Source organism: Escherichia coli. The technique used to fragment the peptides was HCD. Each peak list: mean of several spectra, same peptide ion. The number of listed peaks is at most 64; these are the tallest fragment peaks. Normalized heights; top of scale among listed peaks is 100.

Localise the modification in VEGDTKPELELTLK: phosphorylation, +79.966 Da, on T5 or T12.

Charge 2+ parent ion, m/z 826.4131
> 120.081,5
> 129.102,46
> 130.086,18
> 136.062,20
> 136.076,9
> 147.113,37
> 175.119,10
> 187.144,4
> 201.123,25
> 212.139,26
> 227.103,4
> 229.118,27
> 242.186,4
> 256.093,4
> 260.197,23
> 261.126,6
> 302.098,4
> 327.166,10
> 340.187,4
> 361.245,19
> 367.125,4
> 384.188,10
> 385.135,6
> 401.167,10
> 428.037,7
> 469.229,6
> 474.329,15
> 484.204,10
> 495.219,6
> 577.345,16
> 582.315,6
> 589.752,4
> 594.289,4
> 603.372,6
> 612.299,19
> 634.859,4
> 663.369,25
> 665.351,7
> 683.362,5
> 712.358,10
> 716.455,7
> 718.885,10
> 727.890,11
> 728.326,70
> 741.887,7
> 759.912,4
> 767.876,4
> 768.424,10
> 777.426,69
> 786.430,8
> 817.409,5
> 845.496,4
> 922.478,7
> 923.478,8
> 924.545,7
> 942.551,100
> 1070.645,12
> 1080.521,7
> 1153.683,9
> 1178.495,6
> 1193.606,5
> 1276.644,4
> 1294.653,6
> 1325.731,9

The modified residue is T5: VEGDT[+79.9663]KPELELTLK. With the modification on T5 there is a fit to y3 at 361.245, y4 at 474.329 and y8 at 942.551; with it on T12 there is not.

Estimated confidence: 99%
Assignments: y1-H2O = 129.102 | y1-NH3 = 130.086 | y1 = 147.113 | a2 = 201.123 | internal-PE = 227.103 | b2 = 229.118 | y2-H2O = 242.186 | y2 = 260.197 | internal-EGD = 302.098 | internal-PEL = 340.187 | y3 = 361.245 | b4 = 401.167 | internal-PELE = 469.229 | y4 = 474.329 | b5-H3PO4 = 484.204 | y10-H3PO4 2+ = 577.345 | internal-PELEL = 582.315 | b10 2+ = 589.752 | y5 = 603.372 | b6-H3PO4 = 612.299 | y11-H3PO4 2+ = 634.859 | y12-H3PO4 2+ = 663.369 | internal-PELELT = 683.362 | y12 2+ = 712.358 | y6 = 716.455 | y13-H3PO4 2+ = 727.890 | y13-H2O 2+ = 767.876 | p-H3PO4 2+ = 777.426 | p-H2O 2+ = 817.409 | y7 = 845.496 | y8-H2O = 924.545 | y8 = 942.551 | y9 = 1070.645 | b10-H3PO4 = 1080.521 | y10-H3PO4 = 1153.683 | b10 = 1178.495 | b11-H3PO4 = 1193.606 | b12-H3PO4 = 1294.653 | y12-H3PO4 = 1325.731